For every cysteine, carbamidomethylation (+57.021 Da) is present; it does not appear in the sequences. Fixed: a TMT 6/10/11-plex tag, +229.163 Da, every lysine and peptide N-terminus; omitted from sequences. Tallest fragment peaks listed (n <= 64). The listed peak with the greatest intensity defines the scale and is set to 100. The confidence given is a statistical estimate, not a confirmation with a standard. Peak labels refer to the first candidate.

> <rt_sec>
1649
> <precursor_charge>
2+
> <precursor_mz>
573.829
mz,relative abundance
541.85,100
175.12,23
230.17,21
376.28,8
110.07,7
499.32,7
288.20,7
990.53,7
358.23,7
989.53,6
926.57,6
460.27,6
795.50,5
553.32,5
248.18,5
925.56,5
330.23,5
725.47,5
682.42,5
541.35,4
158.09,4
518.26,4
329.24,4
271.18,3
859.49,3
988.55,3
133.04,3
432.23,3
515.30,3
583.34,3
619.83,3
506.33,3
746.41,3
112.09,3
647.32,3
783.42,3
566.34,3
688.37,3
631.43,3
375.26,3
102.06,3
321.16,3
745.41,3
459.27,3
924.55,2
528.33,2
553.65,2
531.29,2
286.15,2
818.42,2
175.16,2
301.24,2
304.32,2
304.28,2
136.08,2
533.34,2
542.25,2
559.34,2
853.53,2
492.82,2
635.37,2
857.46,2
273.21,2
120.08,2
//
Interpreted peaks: 175.12 y(1); 459.27 y(5); 818.42 y(8); 329.24 b(1); 460.27 b(2); 559.34 b(3); 745.41 b(5); 158.09 y(1)-NH3; 286.15 y(3)-NH3; 301.24 a(1); 102.06 imm E; 112.09 imm R-NH3; 230.17 cleaved tag
Candidate peptides:
1. VMVEGVGAR (0.99)
Modified residues: only the fixed ones | Share of listed intensity explained: 21% | Bond coverage: 6 of 8 | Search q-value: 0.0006 | Protein match: E3 ubiquitin-protein ligase MIB1 (Mib1, D3ZUV2) | Protein's organism: Rattus norvegicus

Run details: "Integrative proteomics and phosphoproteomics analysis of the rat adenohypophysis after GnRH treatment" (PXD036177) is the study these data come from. The sample under study is from Rattus norvegicus. Sample details: material: adenohypophysis; multiplexed conditions: negative control and GnRH (gonadorelin) treated. Protease: trypsin. Tandem mass spectra were obtained on Q Exactive HF by means of HCD fragmentation.